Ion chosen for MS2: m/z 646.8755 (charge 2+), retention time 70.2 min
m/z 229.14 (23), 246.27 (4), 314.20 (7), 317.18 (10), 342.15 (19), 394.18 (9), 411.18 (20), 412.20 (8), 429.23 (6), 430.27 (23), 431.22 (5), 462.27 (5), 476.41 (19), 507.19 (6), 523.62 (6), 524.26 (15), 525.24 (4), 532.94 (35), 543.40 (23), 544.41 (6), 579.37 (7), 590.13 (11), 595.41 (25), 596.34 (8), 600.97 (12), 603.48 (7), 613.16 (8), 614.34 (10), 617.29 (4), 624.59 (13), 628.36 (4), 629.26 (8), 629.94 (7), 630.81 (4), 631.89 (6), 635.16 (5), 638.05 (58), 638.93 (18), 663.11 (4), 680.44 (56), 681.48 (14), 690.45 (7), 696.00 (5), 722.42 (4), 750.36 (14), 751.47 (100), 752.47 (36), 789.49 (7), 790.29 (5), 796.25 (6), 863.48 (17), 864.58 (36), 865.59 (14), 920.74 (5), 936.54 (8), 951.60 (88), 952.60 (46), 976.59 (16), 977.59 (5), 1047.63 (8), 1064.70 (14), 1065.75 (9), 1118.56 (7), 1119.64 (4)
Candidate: (+57.02)-GNISIAHLLAAR - likely
Peak labels: 246.27 y2 | 317.18 y3 | 430.27 y4 | 543.40 y5 | 680.44 y6 | 751.47 y7 | 864.58 y8 | 951.60 y9 | 476.41 y9²⁺ | 1064.70 y10 | 532.94 y10²⁺ | 590.13 y11²⁺ | 229.14 b2 | 342.15 b3 | 429.23 b4 | 750.36 b7 | 863.48 b8 | 976.59 b9 | 1118.56 b11 | 411.18 b4-H2O | 524.26 b5-H2O | 595.41 b6-H2O | 314.20 a3 | 722.42 a7 | 638.05 p-H2O²⁺ | 431.22 y4 isotope | 544.41 y5 isotope | 681.48 y6 isotope | 752.47 y7 isotope | 865.59 y8 isotope | 952.60 y9 isotope | 977.59 b9 isotope | 1065.75 y10 isotope | 1119.64 b11 isotope

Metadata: The sample was prepared from Rattus norvegicus. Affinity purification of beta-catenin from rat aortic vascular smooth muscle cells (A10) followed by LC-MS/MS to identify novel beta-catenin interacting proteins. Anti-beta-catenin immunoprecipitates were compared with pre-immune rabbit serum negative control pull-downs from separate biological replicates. Experimental condition: strain: A10 (ATCC CRL-1476); material: aortic vascular smooth muscle cells; medium: high glucose DMEM with 10% fetal bovine serum; treatment: rabbit serum control pull-down; extract: immunoprecipitate eluate. The protease here was trypsin. How were the spectra acquired? On LTQ Orbitrap Elite, using CID. MS2 resolution: low (0.5 m/z tolerance).